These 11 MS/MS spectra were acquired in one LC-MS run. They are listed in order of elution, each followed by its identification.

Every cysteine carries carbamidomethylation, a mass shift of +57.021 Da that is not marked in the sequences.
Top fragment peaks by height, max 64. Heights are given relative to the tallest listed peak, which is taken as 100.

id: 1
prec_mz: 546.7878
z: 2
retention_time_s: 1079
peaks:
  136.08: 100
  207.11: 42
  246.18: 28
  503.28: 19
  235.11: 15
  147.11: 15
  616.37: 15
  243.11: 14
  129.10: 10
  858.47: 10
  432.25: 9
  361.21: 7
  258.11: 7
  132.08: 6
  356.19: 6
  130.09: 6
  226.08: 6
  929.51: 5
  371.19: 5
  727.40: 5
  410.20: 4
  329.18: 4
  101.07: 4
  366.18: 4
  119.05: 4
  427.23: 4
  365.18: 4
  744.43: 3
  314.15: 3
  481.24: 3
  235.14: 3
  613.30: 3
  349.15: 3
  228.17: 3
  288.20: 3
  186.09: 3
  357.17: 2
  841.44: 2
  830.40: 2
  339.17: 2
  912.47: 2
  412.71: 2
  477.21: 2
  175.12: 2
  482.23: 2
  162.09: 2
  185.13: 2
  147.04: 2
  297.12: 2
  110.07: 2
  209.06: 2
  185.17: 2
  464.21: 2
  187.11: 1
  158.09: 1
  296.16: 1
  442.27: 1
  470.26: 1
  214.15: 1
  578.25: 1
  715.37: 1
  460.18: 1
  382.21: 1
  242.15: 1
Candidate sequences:
1) YANQLAADVK | almost certain
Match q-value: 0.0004; Residues whose order the peaks leave open: none
Ions assigned:
imm. Q: 101.07
y1-H2O: 129.10
y1-NH3: 130.09
imm. Y: 136.08
y1: 147.11
int AN-CO: 158.09
int LA: 185.13
int AN: 186.09
a2: 207.11
int QL-CO: 214.15
y2-H2O: 228.17
b2: 235.11
int QL: 242.15
int NQ: 243.11
y2: 246.18
int AAD: 258.11
int ANQ: 314.15
b3: 349.15
int NQL: 356.19
y3: 361.21
int LAAD: 371.19
int ANQL: 427.23
y4: 432.25
b4-NH3: 460.18
b4: 477.21
y5: 503.28
y6: 616.37
y7-NH3: 727.40
y7: 744.43
y8-NH3: 841.44
y8: 858.47
y9-NH3: 912.47
y9: 929.51

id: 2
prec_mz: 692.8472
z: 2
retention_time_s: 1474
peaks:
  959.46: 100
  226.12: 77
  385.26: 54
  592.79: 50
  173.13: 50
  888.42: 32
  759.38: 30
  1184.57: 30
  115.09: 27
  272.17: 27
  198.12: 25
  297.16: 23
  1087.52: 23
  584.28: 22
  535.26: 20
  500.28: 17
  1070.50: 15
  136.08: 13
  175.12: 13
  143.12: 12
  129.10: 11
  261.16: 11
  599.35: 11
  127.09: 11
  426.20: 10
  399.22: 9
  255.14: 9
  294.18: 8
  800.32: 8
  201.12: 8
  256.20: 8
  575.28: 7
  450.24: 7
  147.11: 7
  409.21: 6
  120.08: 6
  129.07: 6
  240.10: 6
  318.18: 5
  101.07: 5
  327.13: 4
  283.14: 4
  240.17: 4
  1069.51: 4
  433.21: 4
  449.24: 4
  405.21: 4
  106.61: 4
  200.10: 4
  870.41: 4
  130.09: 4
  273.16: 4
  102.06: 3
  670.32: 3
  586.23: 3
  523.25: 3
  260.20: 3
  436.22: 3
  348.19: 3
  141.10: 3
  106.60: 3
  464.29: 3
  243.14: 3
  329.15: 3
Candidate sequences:
1) SIPQAECVDLPR | almost certain
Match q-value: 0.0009; Residues whose order the peaks leave open: S1-I2
Ions assigned:
imm. Q: 101.07
imm. E: 102.06
a2: 173.13
y1: 175.12
int PQ-CO: 198.12
int QA: 200.10
b2: 201.12
int PQ: 226.12
y2-NH3: 255.14
y2: 272.17
int PQA: 297.16
int QAE: 329.15
y3: 385.26
b4-NH3: 409.21
int PQAE: 426.20
y4: 500.28
y9-H2O++: 535.26
y10-NH3++: 584.28
int PQAEC: 586.23
y10++: 592.79
y5: 599.35
y6: 759.38
y7-H2O: 870.41
y7: 888.42
y8: 959.46
y9-H2O: 1069.51
y9-NH3: 1070.50
y9: 1087.52
y10: 1184.57

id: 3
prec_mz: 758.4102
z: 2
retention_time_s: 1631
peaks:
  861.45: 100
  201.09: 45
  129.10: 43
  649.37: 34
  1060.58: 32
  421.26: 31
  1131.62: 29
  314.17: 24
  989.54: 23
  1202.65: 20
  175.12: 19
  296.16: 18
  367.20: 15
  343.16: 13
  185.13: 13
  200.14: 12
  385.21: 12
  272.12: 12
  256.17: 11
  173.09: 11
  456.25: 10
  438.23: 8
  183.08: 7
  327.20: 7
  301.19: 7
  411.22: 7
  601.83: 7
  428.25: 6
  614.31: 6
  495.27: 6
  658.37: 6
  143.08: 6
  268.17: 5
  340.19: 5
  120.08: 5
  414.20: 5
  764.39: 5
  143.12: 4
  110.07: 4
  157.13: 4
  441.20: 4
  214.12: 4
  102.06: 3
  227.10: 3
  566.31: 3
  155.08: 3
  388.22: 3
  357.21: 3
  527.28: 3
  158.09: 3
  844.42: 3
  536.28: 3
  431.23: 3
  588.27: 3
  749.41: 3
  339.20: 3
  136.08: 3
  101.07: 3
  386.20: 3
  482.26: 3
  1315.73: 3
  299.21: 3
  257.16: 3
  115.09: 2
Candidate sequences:
1) EALAAAKPDLDFVR | almost certain
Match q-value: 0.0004; Residues whose order the peaks leave open: E1-A2, F12-V13
Ions assigned:
a1: 102.06
int AA-CO: 115.09
imm. F: 120.08
int AA: 143.08
int AL-CO: 157.13
y1-NH3: 158.09
a2: 173.09
y1: 175.12
b2-H2O: 183.08
int AL: 185.13
int AK: 200.14
b2: 201.09
int AAA: 214.12
int ALA: 256.17
y2-NH3: 257.16
b3-H2O: 296.16
b3: 314.17
int ALAA: 327.20
a4: 357.21
b4-H2O: 367.20
b4: 385.21
y3: 421.26
a5: 428.25
y7++: 431.23
b5-H2O: 438.23
int PDLD: 441.20
b5: 456.25
b10-NH3++: 482.26
y8++: 495.27
b6: 527.28
y4: 536.28
y10++: 566.31
int PDLDF: 588.27
y11++: 601.83
y5: 649.37
y12++: 658.37
prec-H2O++: 749.41
y6: 764.39
y7-NH3: 844.42
y7: 861.45
y8: 989.54
y9: 1060.58
y10: 1131.62
y11: 1202.65
y12: 1315.73

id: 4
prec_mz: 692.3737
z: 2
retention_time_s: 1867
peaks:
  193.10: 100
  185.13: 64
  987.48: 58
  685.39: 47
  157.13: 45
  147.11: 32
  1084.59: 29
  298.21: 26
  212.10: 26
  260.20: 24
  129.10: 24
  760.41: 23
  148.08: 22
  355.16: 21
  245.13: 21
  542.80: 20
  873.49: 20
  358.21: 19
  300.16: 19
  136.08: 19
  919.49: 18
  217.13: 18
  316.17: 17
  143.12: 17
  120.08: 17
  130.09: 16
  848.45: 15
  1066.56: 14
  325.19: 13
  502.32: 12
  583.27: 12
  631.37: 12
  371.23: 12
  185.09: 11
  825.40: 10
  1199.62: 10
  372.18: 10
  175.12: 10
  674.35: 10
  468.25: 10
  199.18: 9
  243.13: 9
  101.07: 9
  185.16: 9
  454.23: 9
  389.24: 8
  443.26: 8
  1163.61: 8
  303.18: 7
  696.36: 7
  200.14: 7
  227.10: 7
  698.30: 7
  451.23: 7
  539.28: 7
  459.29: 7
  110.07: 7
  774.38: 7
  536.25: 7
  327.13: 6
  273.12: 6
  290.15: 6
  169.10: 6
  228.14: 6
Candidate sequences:
1) LALVPTDELEQR | highly likely
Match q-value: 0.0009; Residues whose order the peaks leave open: L1-A2, P5-D7, E8-E10
Ions assigned:
imm. Q: 101.07
a2: 157.13
y1: 175.12
b2: 185.13
b3: 298.21
y2: 303.18
int ELE: 372.18
y5: 674.35
y8: 987.48
y10: 1199.62

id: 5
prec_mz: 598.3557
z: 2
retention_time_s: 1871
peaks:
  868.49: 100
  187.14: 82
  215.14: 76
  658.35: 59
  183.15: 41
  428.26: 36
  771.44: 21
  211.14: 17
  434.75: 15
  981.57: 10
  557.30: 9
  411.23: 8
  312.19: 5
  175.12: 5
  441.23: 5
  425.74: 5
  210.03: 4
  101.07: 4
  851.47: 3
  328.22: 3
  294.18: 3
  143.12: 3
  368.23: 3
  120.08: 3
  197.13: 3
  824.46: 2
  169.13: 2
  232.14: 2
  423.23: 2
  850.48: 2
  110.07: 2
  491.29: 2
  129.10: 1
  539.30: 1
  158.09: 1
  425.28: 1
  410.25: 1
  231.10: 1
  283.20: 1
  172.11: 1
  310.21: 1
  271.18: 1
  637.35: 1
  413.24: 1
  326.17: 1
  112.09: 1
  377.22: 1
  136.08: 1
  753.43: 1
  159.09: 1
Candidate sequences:
1) TLLPITEPVGR | almost certain
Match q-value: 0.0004; Residues whose order the peaks leave open: T1-L2, P8-V9
Ions assigned:
imm. R-NH3: 112.09
y1-NH3: 158.09
y1: 175.12
int LP-CO: 183.15
a2: 187.14
b2-H2O: 197.13
int LP: 211.14
b2: 215.14
int TE: 231.10
y2: 232.14
int PIT-H2O: 294.18
b3-H2O: 310.21
int PIT: 312.19
int EPV: 326.17
b3: 328.22
y7-H2O++: 377.22
y4-H2O: 410.25
y4-NH3: 411.23
b4: 425.28
y8-H2O++: 425.74
y4: 428.26
y8++: 434.75
int PITE: 441.23
y9++: 491.29
y5-H2O: 539.30
y5: 557.30
int PITEPV: 637.35
y6: 658.35
y7-H2O: 753.43
y7: 771.44
y8-H2O: 850.48
y8-NH3: 851.47
y8: 868.49
y9: 981.57

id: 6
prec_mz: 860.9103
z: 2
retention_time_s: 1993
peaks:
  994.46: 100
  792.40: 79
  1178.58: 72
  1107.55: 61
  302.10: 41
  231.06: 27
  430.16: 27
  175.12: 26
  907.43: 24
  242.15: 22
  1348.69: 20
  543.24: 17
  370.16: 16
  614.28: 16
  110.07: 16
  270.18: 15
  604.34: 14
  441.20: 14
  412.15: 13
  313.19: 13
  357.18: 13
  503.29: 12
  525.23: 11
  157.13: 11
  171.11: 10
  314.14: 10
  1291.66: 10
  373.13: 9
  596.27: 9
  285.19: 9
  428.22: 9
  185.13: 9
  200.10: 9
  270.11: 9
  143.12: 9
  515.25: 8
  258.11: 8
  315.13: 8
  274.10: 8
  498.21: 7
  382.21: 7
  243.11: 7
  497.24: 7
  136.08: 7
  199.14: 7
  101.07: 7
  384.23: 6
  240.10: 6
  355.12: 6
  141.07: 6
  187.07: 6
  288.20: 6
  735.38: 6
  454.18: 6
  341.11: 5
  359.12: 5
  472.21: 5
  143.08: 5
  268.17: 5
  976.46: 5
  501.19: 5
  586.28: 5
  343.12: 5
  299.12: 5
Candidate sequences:
1) DDAAGLAISDGMTSQIR | almost certain
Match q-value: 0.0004; Residues whose order the peaks leave open: S14-Q15
Ions assigned:
imm. Q: 101.07
int AA: 143.08
int GL-CO: 143.12
int LA-CO: 157.13
int GL: 171.11
y1: 175.12
int LA: 185.13
int DA: 187.07
int AAG: 200.10
b2: 231.06
int QI: 242.15
int DAA: 258.11
a3: 274.10
y2: 288.20
b3: 302.10
int AAGL: 313.19
int DAAG: 315.13
b4-H2O: 355.12
b4: 373.13
b5-H2O: 412.15
b5: 430.16
y4: 503.29
a6: 515.25
b6-H2O: 525.23
b6: 543.24
a7: 586.28
b7-H2O: 596.27
y5: 604.34
b7: 614.28
y6: 735.38
y7: 792.40
y8: 907.43
y9-H2O: 976.46
y9: 994.46
y10: 1107.55
y11: 1178.58
y12: 1291.66
y13: 1348.69

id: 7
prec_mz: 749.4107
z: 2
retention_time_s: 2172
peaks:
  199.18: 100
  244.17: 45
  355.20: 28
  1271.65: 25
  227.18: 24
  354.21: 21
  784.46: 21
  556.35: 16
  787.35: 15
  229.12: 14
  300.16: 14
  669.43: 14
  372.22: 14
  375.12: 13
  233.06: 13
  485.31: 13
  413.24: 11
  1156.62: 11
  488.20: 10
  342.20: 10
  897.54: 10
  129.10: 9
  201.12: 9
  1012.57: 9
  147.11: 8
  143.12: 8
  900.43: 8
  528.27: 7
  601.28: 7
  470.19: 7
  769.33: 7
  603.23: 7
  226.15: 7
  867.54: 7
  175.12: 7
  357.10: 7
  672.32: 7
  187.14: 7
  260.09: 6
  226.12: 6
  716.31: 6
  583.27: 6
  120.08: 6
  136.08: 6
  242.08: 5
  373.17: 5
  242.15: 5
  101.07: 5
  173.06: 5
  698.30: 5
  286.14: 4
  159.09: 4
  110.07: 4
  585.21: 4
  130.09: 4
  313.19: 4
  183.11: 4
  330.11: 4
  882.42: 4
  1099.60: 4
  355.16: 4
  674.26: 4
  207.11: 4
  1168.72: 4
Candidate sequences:
1) LLDGSDIDLAIQPK | almost certain
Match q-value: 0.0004; Residues whose order the peaks leave open: none
Ions assigned:
imm. Q: 101.07
y1-H2O: 129.10
y1-NH3: 130.09
y1: 147.11
int DG: 173.06
a2: 199.18
int LD-CO: 201.12
int QP: 226.12
y2-H2O: 226.15
b2: 227.18
int LD: 229.12
int DGS-H2O: 242.08
int IQ: 242.15
y2: 244.17
int DGS: 260.09
int LDG: 286.14
int DLA: 300.16
int AIQ: 313.19
b3: 342.20
y3-H2O: 354.21
y3-NH3: 355.20
y3: 372.22
int LDGS: 373.17
int DGSD: 375.12
int IDLA: 413.24
y4: 485.31
y5: 556.35
b6-H2O: 583.27
b6: 601.28
y6: 669.43
y7: 784.46
y8: 897.54
y9: 1012.57
y10: 1099.60
y11: 1156.62
y12: 1271.65

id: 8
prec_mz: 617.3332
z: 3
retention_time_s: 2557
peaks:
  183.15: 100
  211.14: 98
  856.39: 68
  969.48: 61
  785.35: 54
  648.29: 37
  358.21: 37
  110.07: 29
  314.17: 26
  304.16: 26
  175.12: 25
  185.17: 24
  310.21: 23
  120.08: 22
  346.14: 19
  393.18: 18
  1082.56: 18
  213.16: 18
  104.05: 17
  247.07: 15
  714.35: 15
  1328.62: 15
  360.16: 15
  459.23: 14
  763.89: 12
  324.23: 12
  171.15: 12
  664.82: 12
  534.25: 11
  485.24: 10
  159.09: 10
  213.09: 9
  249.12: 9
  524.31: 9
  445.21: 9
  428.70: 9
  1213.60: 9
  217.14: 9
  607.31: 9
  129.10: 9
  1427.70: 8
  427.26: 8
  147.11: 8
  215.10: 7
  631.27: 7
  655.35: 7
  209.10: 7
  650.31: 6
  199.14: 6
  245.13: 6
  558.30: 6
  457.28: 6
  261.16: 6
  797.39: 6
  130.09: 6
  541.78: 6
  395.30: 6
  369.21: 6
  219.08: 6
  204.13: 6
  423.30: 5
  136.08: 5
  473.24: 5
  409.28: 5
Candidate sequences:
1) LPLVVDMILAHNTEER | almost certain
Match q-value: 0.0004; Residues whose order the peaks leave open: L1-P2, T13-E14
Ions assigned:
imm. M: 104.05
imm. H: 110.07
int VV-CO: 171.15
y1: 175.12
a2: 183.15
int LV-CO: 185.17
int VV: 199.14
int AH: 209.10
b2: 211.14
int LV: 213.16
int VD: 215.10
int MI-CO: 217.14
int DM-CO: 219.08
int MI: 245.13
int DM: 247.07
y2: 304.16
int PLV: 310.21
int VVD: 314.17
b3: 324.23
int VDM: 346.14
int DMI: 360.16
y6++: 393.18
a4: 395.30
int PLVV: 409.28
b4: 423.30
int LVVD: 427.26
y7++: 428.70
int VVDM: 445.21
int VDMI: 459.23
int DMIL: 473.24
y8++: 485.24
int PLVVD: 524.31
y4: 534.25
y9++: 541.78
y10++: 607.31
y5-NH3: 631.27
y5: 648.29
int PLVVDM: 655.35
y11++: 664.82
y12++: 714.35
y13++: 763.89
y6: 785.35
y7: 856.39
y8: 969.48
y9: 1082.56
y10: 1213.60
y11: 1328.62
y12: 1427.70

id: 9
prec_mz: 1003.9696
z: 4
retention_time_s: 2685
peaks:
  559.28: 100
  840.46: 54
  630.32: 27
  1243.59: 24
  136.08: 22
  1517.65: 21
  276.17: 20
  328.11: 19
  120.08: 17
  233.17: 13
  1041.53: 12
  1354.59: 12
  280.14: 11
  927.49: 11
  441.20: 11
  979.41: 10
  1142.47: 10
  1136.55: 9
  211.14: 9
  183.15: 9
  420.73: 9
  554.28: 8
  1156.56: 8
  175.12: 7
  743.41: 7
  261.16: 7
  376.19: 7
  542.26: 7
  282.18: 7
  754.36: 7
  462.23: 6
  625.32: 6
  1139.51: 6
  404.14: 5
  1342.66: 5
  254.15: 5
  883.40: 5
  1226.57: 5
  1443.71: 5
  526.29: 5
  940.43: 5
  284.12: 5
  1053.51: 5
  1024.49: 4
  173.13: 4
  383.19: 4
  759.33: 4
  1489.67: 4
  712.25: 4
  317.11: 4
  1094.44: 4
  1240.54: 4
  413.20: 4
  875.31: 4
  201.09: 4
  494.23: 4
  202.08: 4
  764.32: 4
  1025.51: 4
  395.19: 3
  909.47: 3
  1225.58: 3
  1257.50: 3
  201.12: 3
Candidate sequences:
1) FLDPAVHEDDTNYPDDLLAEEGLTVSDNSPLAPGETR | almost certain
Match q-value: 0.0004; Residues whose order the peaks leave open: F1-L2, P4-T11, P14-L23, G34-E35
Ions assigned:
imm. F: 120.08
imm. Y: 136.08
int TV-CO: 173.13
y1: 175.12
int PL-CO: 183.15
int AE: 201.09
int TV: 201.12
int NS: 202.08
int PL: 211.14
a2: 233.17
b2: 261.16
y2: 276.17
y5++: 280.14
int PLA: 282.18
int DPA: 284.12
int SDN: 317.11
int PDD: 328.11
b3: 376.19
int DPAV: 383.19
int SDNS: 404.14
y8++: 420.73
int PDDL: 441.20
y4: 462.23
y5-NH3: 542.26
int PDDLL: 554.28
y5: 559.28
int PDDLLA: 625.32
y6: 630.32
y7: 743.41
b13++: 759.33
y8: 840.46
y9: 927.49
y10: 1041.53
y11: 1156.56
y12-H2O: 1225.58
y12-NH3: 1226.57
b11: 1240.54
y12: 1243.59
y13: 1342.66
b12: 1354.59
y14: 1443.71
a13: 1489.67
b13: 1517.65

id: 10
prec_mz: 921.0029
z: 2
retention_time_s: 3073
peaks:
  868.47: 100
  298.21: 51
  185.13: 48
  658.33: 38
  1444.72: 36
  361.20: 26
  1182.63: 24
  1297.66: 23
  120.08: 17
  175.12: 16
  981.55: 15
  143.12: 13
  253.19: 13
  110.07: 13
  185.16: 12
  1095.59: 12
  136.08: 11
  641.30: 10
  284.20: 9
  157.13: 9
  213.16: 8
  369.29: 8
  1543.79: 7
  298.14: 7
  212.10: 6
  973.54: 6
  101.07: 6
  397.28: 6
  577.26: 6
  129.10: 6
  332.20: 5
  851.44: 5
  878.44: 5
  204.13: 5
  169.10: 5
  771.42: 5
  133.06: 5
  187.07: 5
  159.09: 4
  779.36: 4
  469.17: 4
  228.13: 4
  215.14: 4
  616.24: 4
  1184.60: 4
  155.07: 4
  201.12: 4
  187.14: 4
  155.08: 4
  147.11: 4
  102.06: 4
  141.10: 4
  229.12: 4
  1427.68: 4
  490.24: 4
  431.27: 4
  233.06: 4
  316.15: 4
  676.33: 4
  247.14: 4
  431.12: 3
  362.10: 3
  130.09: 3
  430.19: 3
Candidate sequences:
1) LALVFDSNLPLPAEWR | almost certain
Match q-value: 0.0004; Residues whose order the peaks leave open: L1-A2, P12-A13
Ions assigned:
imm. E: 102.06
imm. F: 120.08
int PA-CO: 141.10
a2: 157.13
imm. W: 159.09
int PA: 169.10
y1: 175.12
b2: 185.13
int LV-CO: 185.16
int LV: 213.16
int NL: 228.13
int VF: 247.14
int ALV: 284.20
int PAE: 298.14
b3: 298.21
y2: 361.20
a4: 369.29
b4: 397.28
int DSNL: 430.19
int ALVF: 431.27
y3: 490.24
y5-NH3: 641.30
y5: 658.33
y6: 771.42
y7-NH3: 851.44
y7: 868.47
b9: 973.54
y8: 981.55
y9: 1095.59
y10: 1182.63
y11: 1297.66
y12-NH3: 1427.68
y12: 1444.72
y13: 1543.79

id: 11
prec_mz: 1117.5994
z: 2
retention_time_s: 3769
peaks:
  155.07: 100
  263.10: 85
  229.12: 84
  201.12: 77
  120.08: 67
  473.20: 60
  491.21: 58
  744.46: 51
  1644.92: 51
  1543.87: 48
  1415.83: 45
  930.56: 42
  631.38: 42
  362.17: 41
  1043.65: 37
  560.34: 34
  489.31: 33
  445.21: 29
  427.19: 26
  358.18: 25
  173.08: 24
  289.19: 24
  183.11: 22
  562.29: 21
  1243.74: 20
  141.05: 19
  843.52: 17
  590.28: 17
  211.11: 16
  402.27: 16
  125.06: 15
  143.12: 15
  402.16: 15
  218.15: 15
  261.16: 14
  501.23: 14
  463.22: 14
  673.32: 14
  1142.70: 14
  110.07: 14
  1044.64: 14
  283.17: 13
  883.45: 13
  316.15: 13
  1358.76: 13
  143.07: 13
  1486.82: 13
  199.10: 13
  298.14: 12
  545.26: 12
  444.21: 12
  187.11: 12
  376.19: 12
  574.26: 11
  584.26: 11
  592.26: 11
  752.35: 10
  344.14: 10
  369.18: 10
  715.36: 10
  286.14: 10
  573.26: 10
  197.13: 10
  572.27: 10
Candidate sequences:
1) EVFDVTGAGDTVISVLAASLAAK | almost certain
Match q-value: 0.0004; Residues whose order the peaks leave open: E1-V2, G7-A8, G9-T11, A22-K23
Ions assigned:
imm. F: 120.08
int SV: 187.11
a2: 201.12
b2-H2O: 211.11
y2: 218.15
b2: 229.12
int FD: 263.10
y3: 289.19
int DVT-H2O: 298.14
int DVT: 316.15
b3-H2O: 358.18
int VFD: 362.17
b3: 376.19
y4: 402.27
a4: 463.22
b4-H2O: 473.20
y5: 489.31
b4: 491.21
y6: 560.34
a5: 562.29
b5-H2O: 572.27
b5: 590.28
y7: 631.38
b6-H2O: 673.32
y8: 744.46
y9: 843.52
y10: 930.56
y11: 1043.65
y12: 1142.70
y15: 1415.83
y17: 1543.87
y18: 1644.92

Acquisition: Sample species: Methylomonas sp. The study asks why a single-point mutation (L219M) in alanyl-tRNA synthetase raises lactate tolerance in the methanotroph Methylomonas sp. DH-1. Whole-cell proteomes of strains carrying wild-type AlaRS or AlaRS L219M were compared under normal growth and lactate stress. Sample details: strain: DH-1; material: cells; medium: nitrate mineral salts medium with 20% methane. Proteolysis was carried out with trypsin. MS2 spectra: HCD, acquired on Q Exactive Plus.